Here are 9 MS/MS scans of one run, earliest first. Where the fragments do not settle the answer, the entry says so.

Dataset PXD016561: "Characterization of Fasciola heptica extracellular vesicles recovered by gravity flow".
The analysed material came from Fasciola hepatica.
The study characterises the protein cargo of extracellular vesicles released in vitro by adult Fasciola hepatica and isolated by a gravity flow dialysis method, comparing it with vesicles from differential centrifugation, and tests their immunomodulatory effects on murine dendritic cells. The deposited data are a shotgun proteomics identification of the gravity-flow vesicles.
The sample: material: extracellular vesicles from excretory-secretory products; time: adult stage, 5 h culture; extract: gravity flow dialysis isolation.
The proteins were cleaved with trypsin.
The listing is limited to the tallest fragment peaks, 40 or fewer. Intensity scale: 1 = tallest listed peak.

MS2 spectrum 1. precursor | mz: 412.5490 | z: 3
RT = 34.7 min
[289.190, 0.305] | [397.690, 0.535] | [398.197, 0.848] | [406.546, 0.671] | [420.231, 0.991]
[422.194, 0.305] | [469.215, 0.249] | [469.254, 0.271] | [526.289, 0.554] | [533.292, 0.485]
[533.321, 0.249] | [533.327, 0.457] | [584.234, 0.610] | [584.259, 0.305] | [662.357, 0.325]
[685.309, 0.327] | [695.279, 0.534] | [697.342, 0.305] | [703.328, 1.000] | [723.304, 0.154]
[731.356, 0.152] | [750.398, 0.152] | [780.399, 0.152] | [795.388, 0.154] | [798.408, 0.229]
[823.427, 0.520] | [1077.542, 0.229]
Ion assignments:
y3 +AAK: 289.190
y4 +M: 420.231
y5 +L: 533.321
y6 +E: 662.357
b7: 703.328
b4-H2O: 398.197
b7-H2O: 685.309
b8-H2O: 798.408
p-H2O+++: 406.546
Top hit: EKGTASELMAAK, high
Modifications: none; Cleavages seen: 4 of 11; Organism: Fasciola hepatica

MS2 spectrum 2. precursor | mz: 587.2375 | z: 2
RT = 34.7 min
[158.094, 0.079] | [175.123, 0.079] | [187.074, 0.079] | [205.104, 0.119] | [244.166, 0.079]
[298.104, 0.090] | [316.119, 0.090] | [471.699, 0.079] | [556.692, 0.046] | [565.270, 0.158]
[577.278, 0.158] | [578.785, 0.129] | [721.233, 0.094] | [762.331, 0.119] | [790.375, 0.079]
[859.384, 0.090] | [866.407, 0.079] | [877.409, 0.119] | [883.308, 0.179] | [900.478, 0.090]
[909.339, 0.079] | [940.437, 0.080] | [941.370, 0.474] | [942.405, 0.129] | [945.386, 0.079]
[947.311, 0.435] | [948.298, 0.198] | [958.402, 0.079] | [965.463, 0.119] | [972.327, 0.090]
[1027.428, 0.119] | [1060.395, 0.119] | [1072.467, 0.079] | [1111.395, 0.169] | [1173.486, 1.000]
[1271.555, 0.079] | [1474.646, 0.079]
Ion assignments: -
Top hit: no peptide assigned

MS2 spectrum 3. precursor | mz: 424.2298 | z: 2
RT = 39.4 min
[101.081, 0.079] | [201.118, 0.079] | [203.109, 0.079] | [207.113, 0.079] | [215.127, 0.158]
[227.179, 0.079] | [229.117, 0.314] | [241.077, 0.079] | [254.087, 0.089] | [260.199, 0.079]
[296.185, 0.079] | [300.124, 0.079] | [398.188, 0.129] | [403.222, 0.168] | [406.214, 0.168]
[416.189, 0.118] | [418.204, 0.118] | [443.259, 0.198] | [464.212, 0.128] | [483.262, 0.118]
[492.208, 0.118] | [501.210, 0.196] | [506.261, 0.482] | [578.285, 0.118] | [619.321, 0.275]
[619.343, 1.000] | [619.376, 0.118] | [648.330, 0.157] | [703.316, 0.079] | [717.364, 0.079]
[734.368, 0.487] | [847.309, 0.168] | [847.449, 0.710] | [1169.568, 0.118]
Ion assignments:
y4: 506.261
y5 +L: 619.343
y6 +D: 734.368
b2 +ID: 229.117
b4 +LT: 443.259
p: 847.449
Top hit: IDLTTER, moderate

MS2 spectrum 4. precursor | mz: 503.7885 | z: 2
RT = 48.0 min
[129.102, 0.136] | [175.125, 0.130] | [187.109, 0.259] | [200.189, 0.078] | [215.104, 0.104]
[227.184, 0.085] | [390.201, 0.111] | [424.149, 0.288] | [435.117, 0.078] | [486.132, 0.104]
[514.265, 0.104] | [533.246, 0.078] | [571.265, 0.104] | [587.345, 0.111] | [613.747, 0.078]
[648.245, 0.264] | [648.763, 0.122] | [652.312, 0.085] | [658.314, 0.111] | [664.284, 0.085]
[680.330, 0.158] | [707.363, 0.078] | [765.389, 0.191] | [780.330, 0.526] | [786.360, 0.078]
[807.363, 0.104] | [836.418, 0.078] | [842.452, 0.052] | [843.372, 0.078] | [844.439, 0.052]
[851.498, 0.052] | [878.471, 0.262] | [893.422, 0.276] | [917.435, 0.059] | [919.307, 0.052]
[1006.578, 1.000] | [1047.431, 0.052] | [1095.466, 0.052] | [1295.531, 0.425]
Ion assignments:
y5: 652.312
y6 +L: 765.389
y7 +L: 878.471
Top hit: KLLFDTNR, high
Modifications: none; Cleavages seen: 3 of 7; Organism: Fasciola hepatica

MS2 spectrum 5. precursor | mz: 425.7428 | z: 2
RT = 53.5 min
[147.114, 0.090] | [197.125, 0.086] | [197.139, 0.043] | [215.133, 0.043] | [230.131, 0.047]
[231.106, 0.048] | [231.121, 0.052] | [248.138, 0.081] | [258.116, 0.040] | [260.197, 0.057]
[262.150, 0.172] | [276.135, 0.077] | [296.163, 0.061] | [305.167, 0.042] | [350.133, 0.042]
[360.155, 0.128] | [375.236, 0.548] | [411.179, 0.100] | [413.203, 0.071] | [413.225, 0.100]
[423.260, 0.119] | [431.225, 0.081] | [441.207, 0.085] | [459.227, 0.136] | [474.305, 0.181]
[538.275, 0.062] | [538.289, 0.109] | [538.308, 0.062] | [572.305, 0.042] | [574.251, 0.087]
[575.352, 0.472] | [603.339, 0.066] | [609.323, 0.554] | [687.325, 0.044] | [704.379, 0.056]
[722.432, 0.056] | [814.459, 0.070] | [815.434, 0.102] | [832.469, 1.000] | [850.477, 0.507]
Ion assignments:
y2 +SR: 262.150
y3 +L: 375.236
y4 +V: 474.305
y5 +T: 575.352
b2 +QF: 276.135
b3-NH3: 360.155
b4-NH3: 459.227
b5-NH3: 572.305
a2: 248.138
p: 850.477
Top hit: QFTVLSR, high
Modifications: none; Cleavages seen: 4 of 6; Organism: Fasciola hepatica

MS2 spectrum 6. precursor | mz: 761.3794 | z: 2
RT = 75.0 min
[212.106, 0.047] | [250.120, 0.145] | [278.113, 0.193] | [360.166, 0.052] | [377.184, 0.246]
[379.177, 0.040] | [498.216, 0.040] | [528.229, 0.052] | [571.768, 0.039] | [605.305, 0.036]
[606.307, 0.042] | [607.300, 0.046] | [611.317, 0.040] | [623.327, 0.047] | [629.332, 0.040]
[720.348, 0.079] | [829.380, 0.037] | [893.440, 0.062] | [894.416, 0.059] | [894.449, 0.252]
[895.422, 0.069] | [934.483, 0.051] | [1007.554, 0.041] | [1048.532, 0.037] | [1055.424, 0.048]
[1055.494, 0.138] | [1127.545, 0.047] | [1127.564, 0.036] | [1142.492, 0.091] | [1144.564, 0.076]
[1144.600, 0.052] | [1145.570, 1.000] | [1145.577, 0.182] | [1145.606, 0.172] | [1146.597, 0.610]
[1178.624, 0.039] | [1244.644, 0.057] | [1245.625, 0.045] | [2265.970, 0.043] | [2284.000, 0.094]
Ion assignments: -
Top hit: no reliable match

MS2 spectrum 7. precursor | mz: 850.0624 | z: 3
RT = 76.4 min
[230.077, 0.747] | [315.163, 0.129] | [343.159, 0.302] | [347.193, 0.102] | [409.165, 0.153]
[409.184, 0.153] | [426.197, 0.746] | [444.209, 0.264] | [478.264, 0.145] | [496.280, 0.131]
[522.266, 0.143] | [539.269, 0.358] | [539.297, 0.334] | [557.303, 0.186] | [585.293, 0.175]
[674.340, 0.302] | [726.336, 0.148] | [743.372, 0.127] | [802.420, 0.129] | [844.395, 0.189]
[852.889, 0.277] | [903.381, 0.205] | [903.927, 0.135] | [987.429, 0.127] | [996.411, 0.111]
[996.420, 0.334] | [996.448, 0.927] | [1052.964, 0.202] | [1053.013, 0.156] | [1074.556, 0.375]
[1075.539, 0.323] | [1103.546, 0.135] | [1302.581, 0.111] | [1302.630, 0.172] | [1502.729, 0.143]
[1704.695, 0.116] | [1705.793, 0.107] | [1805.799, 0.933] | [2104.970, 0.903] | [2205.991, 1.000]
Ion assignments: -
Top hit: unassigned

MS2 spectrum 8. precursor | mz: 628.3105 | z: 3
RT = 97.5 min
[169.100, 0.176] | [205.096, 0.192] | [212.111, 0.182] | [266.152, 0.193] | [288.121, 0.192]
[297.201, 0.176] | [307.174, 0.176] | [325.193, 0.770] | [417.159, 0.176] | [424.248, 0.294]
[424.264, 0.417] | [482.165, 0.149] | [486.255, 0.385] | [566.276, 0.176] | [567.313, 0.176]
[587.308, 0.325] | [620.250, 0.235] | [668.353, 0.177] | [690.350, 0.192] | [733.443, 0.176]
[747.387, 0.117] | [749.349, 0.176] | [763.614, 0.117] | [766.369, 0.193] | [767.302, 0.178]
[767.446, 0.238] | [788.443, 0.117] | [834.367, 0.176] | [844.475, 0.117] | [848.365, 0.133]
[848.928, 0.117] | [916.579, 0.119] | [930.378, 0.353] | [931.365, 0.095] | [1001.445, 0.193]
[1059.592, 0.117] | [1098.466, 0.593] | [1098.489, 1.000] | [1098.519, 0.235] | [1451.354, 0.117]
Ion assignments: -
Top hit: no reliable match

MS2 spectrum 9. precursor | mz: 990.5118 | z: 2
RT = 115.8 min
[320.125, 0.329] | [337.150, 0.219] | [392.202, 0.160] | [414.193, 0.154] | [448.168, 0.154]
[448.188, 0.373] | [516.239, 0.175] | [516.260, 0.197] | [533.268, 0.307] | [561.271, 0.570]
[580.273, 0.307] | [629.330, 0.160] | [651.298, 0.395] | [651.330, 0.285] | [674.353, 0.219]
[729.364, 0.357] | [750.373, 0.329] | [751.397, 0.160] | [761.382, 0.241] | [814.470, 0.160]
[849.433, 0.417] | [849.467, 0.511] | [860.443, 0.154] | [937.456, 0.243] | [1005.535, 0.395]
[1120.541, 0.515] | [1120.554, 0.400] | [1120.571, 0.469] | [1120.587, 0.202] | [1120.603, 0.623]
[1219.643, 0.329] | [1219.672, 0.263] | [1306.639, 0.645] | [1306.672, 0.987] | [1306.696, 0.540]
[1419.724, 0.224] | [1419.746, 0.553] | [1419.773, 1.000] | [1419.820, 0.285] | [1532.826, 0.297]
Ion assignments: -
Top hit: unidentified